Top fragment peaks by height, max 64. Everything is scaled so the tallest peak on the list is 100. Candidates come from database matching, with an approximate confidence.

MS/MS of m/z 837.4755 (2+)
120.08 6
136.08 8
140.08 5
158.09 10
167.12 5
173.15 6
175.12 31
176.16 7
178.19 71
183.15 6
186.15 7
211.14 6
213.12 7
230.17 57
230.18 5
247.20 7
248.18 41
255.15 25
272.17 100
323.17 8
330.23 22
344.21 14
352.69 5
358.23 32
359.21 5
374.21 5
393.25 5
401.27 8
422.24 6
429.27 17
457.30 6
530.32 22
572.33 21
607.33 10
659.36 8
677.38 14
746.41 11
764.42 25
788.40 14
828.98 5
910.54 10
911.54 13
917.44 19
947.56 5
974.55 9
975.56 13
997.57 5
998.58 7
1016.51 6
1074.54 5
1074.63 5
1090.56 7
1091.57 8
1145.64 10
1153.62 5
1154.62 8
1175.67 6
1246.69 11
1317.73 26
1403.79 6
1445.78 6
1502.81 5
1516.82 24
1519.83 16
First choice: (tmt)-QATFSPIVTVEPR
Certainty: firm
Chemical formula: C73[13C]4H125N18[15N]O22
Monoisotopic mass: 1672.9351 Da
Precursor error: +0.8 ppm
Share of listed intensity explained: 45%
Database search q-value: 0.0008
Neutral mass: 1672.936 Da
Specificity: one end was not made by the enzyme
Matched peaks:
- y2, 272.17
- cleaved tag, 230.17
- b1, 358.23
- y1, 175.12
- b5, 764.42
- y2-NH3, 255.15
- b3, 530.32
- a1, 330.23
- b2, 429.27
- b4, 677.38
- b5-H2O, 746.41
- y1-NH3, 158.09
- y8, 910.54
- b7, 974.55
- a2, 401.27
- F immonium, 120.08
- y9, 997.57

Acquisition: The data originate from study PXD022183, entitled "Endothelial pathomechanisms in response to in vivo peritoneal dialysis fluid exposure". Source organism: Homo sapiens. Proteolysis was carried out with trypsin. The instrument was Q Exactive, and the fragmentation method was HCD.